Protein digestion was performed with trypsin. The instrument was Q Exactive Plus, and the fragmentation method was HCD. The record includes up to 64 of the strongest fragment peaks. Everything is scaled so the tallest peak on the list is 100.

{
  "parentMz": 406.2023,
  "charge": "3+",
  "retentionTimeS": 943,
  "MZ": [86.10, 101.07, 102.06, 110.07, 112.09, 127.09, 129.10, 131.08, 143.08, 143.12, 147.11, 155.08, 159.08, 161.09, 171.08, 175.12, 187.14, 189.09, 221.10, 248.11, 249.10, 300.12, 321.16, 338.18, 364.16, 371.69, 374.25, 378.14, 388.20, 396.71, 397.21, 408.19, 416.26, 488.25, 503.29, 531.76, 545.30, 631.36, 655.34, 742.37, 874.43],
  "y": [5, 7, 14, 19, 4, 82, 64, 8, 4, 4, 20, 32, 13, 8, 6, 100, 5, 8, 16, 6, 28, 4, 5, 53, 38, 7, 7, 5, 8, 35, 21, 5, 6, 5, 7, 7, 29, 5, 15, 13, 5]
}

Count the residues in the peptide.
Its length is 11 residues.

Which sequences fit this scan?
GPSTENQEAKR, probability 0.99

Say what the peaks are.
101.07 (imm. Q) | 102.06 (imm. E) | 112.09 (imm. R-NH3) | 127.09 (a2) | 155.08 (b2) | 175.12 (y1) | 374.25 (y3) | 488.25 (y8²⁺) | 503.29 (y4) | 531.76 (y9²⁺) | 631.36 (y5) | 874.43 (y7)

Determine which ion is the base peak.
You are looking at y1 at m/z 175.12, which corresponds to the last residue (R), charge 1+.

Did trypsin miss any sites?
1: after K10.

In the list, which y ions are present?
y1, y3, y4, y5, y7, y8 and y9.

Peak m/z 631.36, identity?
m/z 631.36 represents y5, namely the last 5 residues (QEAKR), charge 1+.